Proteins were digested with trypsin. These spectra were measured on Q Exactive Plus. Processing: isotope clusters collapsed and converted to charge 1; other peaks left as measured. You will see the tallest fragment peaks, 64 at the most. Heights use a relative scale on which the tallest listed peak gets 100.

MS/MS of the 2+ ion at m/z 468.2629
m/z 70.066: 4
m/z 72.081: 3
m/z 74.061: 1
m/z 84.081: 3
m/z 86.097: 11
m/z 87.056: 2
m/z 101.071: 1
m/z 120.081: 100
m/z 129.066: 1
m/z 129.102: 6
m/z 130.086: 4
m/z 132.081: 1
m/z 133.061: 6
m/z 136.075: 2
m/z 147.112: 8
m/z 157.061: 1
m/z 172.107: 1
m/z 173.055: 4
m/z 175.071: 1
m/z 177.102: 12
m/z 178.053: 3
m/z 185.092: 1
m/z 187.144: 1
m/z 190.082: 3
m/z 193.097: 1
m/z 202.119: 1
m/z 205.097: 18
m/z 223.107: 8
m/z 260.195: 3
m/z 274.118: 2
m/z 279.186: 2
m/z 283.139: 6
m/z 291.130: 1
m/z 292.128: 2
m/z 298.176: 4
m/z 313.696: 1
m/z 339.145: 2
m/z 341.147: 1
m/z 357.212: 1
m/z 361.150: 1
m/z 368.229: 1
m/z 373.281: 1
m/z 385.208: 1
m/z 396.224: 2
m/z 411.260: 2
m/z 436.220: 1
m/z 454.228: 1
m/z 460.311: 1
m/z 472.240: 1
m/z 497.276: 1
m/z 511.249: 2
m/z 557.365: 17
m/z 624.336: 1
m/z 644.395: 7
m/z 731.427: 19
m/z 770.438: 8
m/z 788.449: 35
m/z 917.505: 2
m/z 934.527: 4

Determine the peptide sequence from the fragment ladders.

Precursor m/z 468.2629 at 2+ works out to 934.511 Da neutral mass.

y series (read from the C-terminus; start 19.018, water plus a proton):
y1 147.112: +128.094 = K
y2 260.195: +113.083 = L/I
y3 373.281: +113.086 = L/I
y4 460.311: +87.030 = S
y5 557.365: +97.054 = P
y6 644.395: +87.030 = S
y7 731.427: +87.032 = S
y8 788.449: +57.022 = G
From the final y ion to the full peptide (MH+): 147.07 = F

b series, N-terminal residue first, counted from a proton (1.007):
b2 205.097: +204.090 = perhaps F + G (order unknown)
b3 292.128: +87.031 = S

So the match is FGSSPSLIK, and its mass works out to 934.512 Da. Note that the steps do not separate L from I.

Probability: 99%
Ions assigned:
| m/z | ion |
|---|---|
| 70.066 | imm(P) |
| 84.081 | imm(K-NH3) |
| 86.097 | imm(L/I) |
| 120.081 | imm(F) |
| 129.102 | y1-H2O |
| 130.086 | y1-NH3 |
| 147.112 | y1 |
| 157.061 | SS-H2O internal |
| 175.071 | SS internal |
| 177.102 | a2 |
| 185.092 | SP internal |
| 205.097 | b2 |
| 260.195 | y2 |
| 274.118 | b3-H2O |
| 279.186 | y5²⁺ |
| 292.128 | b3 |
| 298.176 | PSL internal |
| 313.696 | y6-H2O²⁺ |
| 357.212 | y7-H2O²⁺ |
| 361.150 | b4-H2O |
| 373.281 | y3 |
| 385.208 | SPSL internal |
| 411.260 | PSLI internal |
| 460.311 | y4 |
| 557.365 | y5 |
| 644.395 | y6 |
| 731.427 | y7 |
| 770.438 | y8-H2O |
| 788.449 | y8 |